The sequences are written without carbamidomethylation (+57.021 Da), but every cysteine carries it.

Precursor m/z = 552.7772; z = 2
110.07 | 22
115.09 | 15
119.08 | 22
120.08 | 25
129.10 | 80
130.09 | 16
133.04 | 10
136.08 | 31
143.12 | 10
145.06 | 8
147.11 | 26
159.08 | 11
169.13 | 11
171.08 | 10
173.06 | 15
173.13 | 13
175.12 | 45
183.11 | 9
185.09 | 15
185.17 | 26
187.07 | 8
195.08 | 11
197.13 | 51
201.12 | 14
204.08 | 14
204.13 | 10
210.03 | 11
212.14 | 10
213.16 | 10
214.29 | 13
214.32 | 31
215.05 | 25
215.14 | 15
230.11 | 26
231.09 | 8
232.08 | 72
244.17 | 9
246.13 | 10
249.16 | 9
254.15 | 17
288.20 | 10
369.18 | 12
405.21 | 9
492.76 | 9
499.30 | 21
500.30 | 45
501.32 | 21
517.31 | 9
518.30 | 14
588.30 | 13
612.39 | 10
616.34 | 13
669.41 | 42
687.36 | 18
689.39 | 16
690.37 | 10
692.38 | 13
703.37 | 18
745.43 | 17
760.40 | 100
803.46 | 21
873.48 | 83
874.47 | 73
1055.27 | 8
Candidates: {"ACLGSDAAAIR": "99%"}
PTMs: only the fixed ones
Formula: C44H77N15O16S
Theoretical neutral mass: 1103.5393 Da
Mass error: +0.5 ppm
Intensity explained: 28%
Bonds covered: 7 of 10
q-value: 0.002
Protein: Nucleoporin NUP188 (nup188, E7EXJ6)
Protein's organism: Danio rerio
Observed mass: 1103.540 Da
Specificity: one end was not made by the enzyme
Peaks accounted for:
m/z 175.12: y1
m/z 288.20: y2
m/z 501.32: y5
m/z 616.34: y6
m/z 703.37: y7
m/z 760.40: y8
m/z 873.48: y9
m/z 232.08: b2
m/z 204.08: a2
m/z 133.04: imm(C(cam))

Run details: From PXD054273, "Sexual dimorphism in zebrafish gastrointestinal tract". Organism of origin: Danio rerio. Recorded for this sample: material: gastrointestinal tract. Proteolysis was carried out with trypsin. Fragmentation by HCD; spectra measured on Q Exactive HF.